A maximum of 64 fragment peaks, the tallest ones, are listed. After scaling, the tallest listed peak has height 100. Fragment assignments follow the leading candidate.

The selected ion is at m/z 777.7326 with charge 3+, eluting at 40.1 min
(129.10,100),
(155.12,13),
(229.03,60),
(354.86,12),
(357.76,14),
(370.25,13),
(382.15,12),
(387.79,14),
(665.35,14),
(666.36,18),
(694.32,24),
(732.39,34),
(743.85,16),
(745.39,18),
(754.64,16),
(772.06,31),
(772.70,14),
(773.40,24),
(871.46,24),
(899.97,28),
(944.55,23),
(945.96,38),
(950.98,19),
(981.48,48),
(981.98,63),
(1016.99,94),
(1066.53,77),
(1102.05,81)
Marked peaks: 1016.99 y19^2+ | 1102.05 y21^2+ | 1066.53 y20^2+ | 981.98 y18^2+ iso1 | 981.48 y18^2+ | 945.96 y17^2+ | 732.39 y7 | 772.06 precursor-NH3^3+ | 694.32 b13^2+ | 944.55 y9 | 743.85 b14^2+ | 370.25 b4
Sequence: KAVAAGNSC(+57.02)RQEDVIATANLSR (90%)
Modifications: carbamidomethylation on C9
Formula: C94H163N33O34S
Mass error: -0.1 ppm
Matched intensity: 58%
Bond coverage: 8 of 21
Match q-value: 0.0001
Residues the ladder does not order: G6-D13, A16-R22

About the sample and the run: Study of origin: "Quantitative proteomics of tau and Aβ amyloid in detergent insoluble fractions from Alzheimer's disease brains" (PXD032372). Source species: Homo sapiens. Conditions of this sample: material: frontal cortex; clinical group: Alzheimer's disease. The protease here was Lys-N. The fragmentation method was HCD, and the measurements were made on Orbitrap Eclipse.